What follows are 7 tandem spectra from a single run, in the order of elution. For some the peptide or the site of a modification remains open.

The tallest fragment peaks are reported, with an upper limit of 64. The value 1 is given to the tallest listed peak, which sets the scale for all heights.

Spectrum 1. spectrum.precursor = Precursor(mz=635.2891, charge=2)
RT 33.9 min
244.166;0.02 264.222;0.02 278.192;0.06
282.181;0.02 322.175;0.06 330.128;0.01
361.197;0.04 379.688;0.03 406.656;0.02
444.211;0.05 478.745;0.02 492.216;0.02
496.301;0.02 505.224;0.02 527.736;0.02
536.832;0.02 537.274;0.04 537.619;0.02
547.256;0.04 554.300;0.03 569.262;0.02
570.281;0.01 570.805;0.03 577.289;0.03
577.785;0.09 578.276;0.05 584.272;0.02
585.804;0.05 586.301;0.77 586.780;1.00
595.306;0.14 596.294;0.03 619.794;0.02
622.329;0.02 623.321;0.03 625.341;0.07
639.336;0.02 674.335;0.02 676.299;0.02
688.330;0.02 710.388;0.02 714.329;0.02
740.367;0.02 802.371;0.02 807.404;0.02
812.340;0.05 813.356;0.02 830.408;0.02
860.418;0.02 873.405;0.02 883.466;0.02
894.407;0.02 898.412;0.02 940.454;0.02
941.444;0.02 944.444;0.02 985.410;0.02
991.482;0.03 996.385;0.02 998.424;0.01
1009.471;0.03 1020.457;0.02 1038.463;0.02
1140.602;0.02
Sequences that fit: {"R[Label:13C(6)]S[Phospho]AEDELAMR[Label:13C(6)]": "90%"}
Monoisotopic mass: 1268.5623 Da | Precursor mass error: +1.1 ppm | Intensity explained: 29% | Backbone bonds with an ion: 4 of 9 | Species: Homo sapiens
Annotation:
| m/z | ion |
|---|---|
| 330.128 | b2 |
| 496.301 | y4 |
| 547.256 | b5-H3PO4 |
| 586.301 | parent-H3PO4 2+ |
| 625.341 | y5 |
| 676.299 | b6-H3PO4 |
| 740.367 | y6 |
| 860.418 | b8-H3PO4 |
| 940.454 | y8 |
| 1009.471 | y9-H3PO4 |

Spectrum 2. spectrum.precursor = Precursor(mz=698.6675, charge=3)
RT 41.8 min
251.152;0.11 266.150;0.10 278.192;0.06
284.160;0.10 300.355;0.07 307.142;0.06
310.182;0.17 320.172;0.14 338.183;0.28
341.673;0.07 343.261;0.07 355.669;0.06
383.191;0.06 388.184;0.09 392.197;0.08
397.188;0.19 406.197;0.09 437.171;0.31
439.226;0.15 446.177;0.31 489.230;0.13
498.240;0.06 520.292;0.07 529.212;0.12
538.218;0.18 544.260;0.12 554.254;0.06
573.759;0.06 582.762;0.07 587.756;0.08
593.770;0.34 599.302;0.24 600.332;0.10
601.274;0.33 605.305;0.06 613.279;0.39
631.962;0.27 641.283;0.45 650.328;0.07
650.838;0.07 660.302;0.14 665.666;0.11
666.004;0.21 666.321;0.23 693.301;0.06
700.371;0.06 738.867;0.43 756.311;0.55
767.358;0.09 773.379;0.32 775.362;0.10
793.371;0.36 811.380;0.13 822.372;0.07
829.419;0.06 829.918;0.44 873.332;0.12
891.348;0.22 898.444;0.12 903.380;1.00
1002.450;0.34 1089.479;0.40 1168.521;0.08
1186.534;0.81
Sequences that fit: {"SLHLS[Phospho]PQEQSASYQDR[Label:13C(6)]R[Label:13C(6)]": "90%"}
Monoisotopic mass: 2092.9730 Da | Precursor mass error: +3.7 ppm | Intensity explained: 21% | Backbone bonds with an ion: 5 of 16 | Species: Homo sapiens
Annotation:
| m/z | ion |
|---|---|
| 310.182 | a3 |
| 320.172 | b3-H2O |
| 338.183 | b3 |
| 343.261 | y2 |
| 520.292 | b5-H3PO4 |
| 631.962 | y15 3+ |
| 666.004 | parent-H3PO4 3+ |
| 738.867 | y12 2+ |
| 773.379 | y13-H3PO4 2+ |
| 822.372 | y13 2+ |
| 829.918 | y14-H3PO4 2+ |
| 898.444 | y15-H3PO4 2+ |

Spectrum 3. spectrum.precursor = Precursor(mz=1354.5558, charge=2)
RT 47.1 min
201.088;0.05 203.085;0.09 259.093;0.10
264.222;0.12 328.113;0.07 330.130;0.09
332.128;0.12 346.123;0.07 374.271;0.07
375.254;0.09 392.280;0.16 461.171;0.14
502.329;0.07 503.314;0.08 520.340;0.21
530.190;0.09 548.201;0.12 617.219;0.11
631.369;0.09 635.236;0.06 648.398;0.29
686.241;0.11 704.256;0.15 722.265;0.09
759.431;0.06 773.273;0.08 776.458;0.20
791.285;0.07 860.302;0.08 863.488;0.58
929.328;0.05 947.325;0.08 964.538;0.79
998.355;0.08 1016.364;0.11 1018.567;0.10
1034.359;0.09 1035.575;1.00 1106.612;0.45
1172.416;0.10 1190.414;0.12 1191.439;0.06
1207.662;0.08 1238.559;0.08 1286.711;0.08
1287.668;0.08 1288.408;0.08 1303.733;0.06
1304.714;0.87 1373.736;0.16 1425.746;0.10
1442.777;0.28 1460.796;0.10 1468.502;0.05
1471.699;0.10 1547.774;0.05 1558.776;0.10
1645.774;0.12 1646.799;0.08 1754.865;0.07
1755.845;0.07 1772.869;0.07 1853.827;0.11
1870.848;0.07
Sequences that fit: {"MAEESSSS[Phospho]SSSSS[Phospho]PTAATSQQQQLK[Label:2H(4)]": "40%", "MAEESSSSS[Phospho]SSSS[Phospho]PTAATSQQQQLK[Label:2H(4)]": "25%", "MAEESSSSSS[Phospho]SSS[Phospho]PTAATSQQQQLK[Label:2H(4)]": "20%", "MAEESSS[Phospho]SSSSSS[Phospho]PTAATSQQQQLK[Label:2H(4)]": "5%"}
Localization is not certain.
Species: Homo sapiens
Annotation (first sequence):
| m/z | ion |
|---|---|
| 201.088 | int AE |
| 203.085 | b2 |
| 259.093 | int EE |
| 264.222 | y2 |
| 328.113 | int EES-H2O |
| 330.130 | int AEE |
| 332.128 | b3 |
| 346.123 | int EES |
| 374.271 | y3-H2O |
| 375.254 | y3-NH3 |
| 392.280 | y3 |
| 461.171 | b4 |
| 502.329 | y4-H2O |
| 503.314 | y4-NH3 |
| 520.340 | y4 |
| 530.190 | b5-H2O |
| 548.201 | b5 |
| 617.219 | b6-H2O |
| 631.369 | y5-NH3 |
| 635.236 | b6 |
| 648.398 | y5 |
| 704.256 | b7-H2O |
| 722.265 | b7 |
| 759.431 | y6-NH3 |
| 776.458 | y6 |
| 791.285 | b8-H3PO4 |
| 863.488 | y7 |
| 964.538 | y8 |
| 1035.575 | y9 |
| 1106.612 | y10 |
| 1207.662 | y11 |
| 1286.711 | y12-H2O |
| 1304.714 | y12 |
| 1373.736 | y13-H3PO4 |
| 1471.699 | y13 |
| 1645.774 | y15 |

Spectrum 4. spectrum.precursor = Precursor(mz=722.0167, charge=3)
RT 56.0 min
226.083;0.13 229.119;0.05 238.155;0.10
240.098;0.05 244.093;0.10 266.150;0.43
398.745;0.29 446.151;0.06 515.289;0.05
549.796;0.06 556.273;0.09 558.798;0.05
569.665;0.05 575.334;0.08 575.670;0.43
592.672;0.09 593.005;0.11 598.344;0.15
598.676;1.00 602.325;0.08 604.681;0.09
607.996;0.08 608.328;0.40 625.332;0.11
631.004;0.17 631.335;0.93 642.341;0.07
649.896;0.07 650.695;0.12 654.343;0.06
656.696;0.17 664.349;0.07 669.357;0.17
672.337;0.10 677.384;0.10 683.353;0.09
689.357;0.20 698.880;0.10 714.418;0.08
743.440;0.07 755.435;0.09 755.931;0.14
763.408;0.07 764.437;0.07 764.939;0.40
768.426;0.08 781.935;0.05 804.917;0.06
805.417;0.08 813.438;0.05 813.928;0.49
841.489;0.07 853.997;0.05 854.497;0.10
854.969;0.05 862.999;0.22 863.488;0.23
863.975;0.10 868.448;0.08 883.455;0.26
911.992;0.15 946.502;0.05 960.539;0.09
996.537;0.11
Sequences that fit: {"SSS[Phospho]PVTELASR[Label:13C(6)]S[Phospho]PIR[Label:13C(6)]QDR[Label:13C(6)]": "70%", "SSS[Phospho]PVTELAS[Phospho]R[Label:13C(6)]SPIR[Label:13C(6)]QDR[Label:13C(6)]": "10%"}
Localization is not certain.
Species: Homo sapiens
Annotation (first sequence):
| m/z | ion |
|---|---|
| 244.093 | b3-H3PO4 |
| 398.745 | y6 2+ |
| 608.328 | y15 3+ |
| 642.341 | y10 2+ |
| 649.896 | y11-H3PO4 2+ |
| 689.357 | parent-H3PO4 3+ |
| 698.880 | y11 2+ |
| 714.418 | y12-H3PO4 2+ |
| 763.408 | y12 2+ |
| 764.939 | y13-H3PO4 2+ |
| 804.917 | y13-H2O 2+ |
| 805.417 | y13-NH3 2+ |
| 813.928 | y13 2+ |
| 862.999 | y15-H3PO4 2+ |
| 911.992 | y15 2+ |
| 946.502 | y16-H3PO4 2+ |

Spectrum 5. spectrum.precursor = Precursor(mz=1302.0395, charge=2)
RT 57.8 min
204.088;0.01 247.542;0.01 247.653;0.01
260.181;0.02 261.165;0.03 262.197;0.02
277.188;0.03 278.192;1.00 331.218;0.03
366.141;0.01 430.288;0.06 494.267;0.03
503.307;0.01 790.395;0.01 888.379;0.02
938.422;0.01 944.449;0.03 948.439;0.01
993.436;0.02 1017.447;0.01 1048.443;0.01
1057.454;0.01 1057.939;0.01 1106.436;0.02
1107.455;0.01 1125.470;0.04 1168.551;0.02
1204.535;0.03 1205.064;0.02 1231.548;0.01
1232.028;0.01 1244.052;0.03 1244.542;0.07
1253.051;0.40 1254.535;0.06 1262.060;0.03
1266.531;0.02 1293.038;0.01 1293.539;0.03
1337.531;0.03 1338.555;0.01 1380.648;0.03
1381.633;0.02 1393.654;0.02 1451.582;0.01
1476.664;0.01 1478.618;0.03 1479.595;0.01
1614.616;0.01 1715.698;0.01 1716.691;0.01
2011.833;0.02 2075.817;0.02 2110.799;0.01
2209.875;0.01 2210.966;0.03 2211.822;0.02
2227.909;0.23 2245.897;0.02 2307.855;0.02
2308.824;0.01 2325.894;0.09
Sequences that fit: {"R[Label:13C(6)]VS[Phospho]VC[Carbamidomethyl]AETYNPDEEEEDTDPR[Label:13C(6)]": "90%"}
Monoisotopic mass: 2602.0569 Da | Precursor mass error: +2.9 ppm | Intensity explained: 78% | Backbone bonds with an ion: 8 of 20 | Species: Homo sapiens
Annotation:
| m/z | ion |
|---|---|
| 260.181 | y2-H2O |
| 261.165 | y2-NH3 |
| 262.197 | b2 |
| 278.192 | y2 |
| 331.218 | b3-H3PO4 |
| 366.141 | int VS[Phospho]V |
| 430.288 | b4-H3PO4 |
| 494.267 | y4 |
| 790.395 | b7-H3PO4 |
| 888.379 | b7 |
| 1107.455 | y9-H2O |
| 1125.470 | y9 |
| 1168.551 | b10-H3PO4 |
| 1253.051 | parent-H3PO4 2+ |
| 1266.531 | b10 |
| 1293.038 | parent-H2O 2+ |
| 1293.539 | parent-NH3 2+ |
| 1337.531 | y11 |
| 1380.648 | b12-H3PO4 |
| 1451.582 | y12 |
| 1478.618 | b12 |
| 1715.698 | y14 |
| 1716.691 | y14 13C |
| 2011.833 | b17-H3PO4 |
| 2075.817 | y17 |
| 2227.909 | b19-H3PO4 |
| 2307.855 | b19-H2O |
| 2308.824 | b19-NH3 |
| 2325.894 | b19 |

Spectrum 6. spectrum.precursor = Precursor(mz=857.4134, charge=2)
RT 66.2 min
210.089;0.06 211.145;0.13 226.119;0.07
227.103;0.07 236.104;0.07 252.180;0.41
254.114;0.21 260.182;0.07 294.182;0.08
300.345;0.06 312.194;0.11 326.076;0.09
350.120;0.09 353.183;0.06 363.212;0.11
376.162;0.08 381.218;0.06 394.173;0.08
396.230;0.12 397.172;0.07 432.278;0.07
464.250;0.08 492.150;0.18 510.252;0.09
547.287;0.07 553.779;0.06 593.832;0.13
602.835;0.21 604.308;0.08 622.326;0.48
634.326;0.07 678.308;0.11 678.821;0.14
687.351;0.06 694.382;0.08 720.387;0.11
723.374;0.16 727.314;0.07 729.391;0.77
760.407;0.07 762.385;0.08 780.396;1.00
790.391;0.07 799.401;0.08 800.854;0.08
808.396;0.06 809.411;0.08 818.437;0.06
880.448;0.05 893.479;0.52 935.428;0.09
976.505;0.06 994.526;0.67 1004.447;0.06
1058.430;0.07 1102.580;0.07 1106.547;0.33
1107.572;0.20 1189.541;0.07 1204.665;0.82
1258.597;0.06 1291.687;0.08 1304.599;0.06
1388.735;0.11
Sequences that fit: {"ASS[Phospho]PSPLTIGTPESQR[Label:13C(6)]": "90%"}
Monoisotopic mass: 1712.8078 Da | Precursor mass error: +2.6 ppm | Intensity explained: 58% | Backbone bonds with an ion: 10 of 15 | Species: Homo sapiens
Annotation:
| m/z | ion |
|---|---|
| 211.145 | int PL |
| 227.103 | int PE |
| 294.182 | int PLT-H2O |
| 312.194 | int PLT |
| 326.076 | b3 |
| 396.230 | y3 |
| 492.150 | b5-H2O |
| 593.832 | y11-H2O 2+ |
| 602.835 | y11 2+ |
| 622.326 | y5 |
| 723.374 | y6 |
| 729.391 | y14-H3PO4 2+ |
| 762.385 | y7-H2O |
| 780.396 | y7 |
| 893.479 | y8 |
| 994.526 | y9 |
| 1189.541 | b12 |
| 1204.665 | y11 |
| 1291.687 | y12 |

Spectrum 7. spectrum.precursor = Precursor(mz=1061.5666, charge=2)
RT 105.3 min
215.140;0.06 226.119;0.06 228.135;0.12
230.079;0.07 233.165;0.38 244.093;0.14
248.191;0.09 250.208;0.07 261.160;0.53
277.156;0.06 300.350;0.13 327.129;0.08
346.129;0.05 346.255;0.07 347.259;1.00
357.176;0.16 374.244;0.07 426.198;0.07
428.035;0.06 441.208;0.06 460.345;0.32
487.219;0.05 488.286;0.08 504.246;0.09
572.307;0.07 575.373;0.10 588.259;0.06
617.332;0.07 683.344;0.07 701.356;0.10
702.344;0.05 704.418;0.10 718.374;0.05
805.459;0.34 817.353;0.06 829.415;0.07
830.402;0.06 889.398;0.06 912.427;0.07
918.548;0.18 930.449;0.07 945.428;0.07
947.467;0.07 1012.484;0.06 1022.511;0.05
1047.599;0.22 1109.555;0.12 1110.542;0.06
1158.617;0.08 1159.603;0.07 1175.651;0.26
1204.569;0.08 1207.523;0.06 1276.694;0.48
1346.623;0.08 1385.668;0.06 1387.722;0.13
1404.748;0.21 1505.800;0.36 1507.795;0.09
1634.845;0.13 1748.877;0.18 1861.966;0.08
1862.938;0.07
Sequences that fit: {"LFLNETQTQEITEDIPVK[Label:2H(4)]": "99%"}
Monoisotopic mass: 2121.1143 Da | Precursor mass error: +2.0 ppm | Intensity explained: 76% | Backbone bonds with an ion: 15 of 17 | Species: Homo sapiens
Annotation:
| m/z | ion |
|---|---|
| 215.140 | int IT |
| 228.135 | int LN |
| 233.165 | a2 |
| 244.093 | int NE |
| 250.208 | y2 |
| 261.160 | b2 |
| 346.255 | a3 |
| 347.259 | y3 |
| 357.176 | int LNE |
| 374.244 | b3 |
| 460.345 | y4 |
| 488.286 | b4 |
| 504.246 | int FLNE |
| 575.373 | y5 |
| 617.332 | b5 |
| 701.356 | b6-NH3 |
| 704.418 | y6 |
| 718.374 | b6 |
| 805.459 | y7 |
| 829.415 | b7-NH3 |
| 918.548 | y8 |
| 930.449 | b8-NH3 |
| 947.467 | b8 |
| 1047.599 | y9 |
| 1158.617 | y10-NH3 |
| 1175.651 | y10 |
| 1204.569 | b10 |
| 1276.694 | y11 |
| 1387.722 | y12-NH3 |
| 1404.748 | y12 |
| 1505.800 | y13 |
| 1634.845 | y14 |
| 1748.877 | y15 |
| 1861.966 | y16 |

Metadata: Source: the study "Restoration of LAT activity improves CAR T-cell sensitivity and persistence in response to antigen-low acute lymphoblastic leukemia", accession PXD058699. The material is from Homo sapiens. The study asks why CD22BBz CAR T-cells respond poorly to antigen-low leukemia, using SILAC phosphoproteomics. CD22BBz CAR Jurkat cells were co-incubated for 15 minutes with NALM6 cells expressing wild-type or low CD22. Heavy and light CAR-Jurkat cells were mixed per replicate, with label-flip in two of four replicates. Sample details: strain: Jurkat (CD22BBz CAR clone) co-incubated with NALM6; material: cells; time: 15 min co-incubation; extract: phosphopeptides (TiO2 and Fe-NTA enrichment); fraction: high pH fraction 6. Digest: trypsin. Fragment spectra were generated by HCD and measured on Q Exactive HF-X.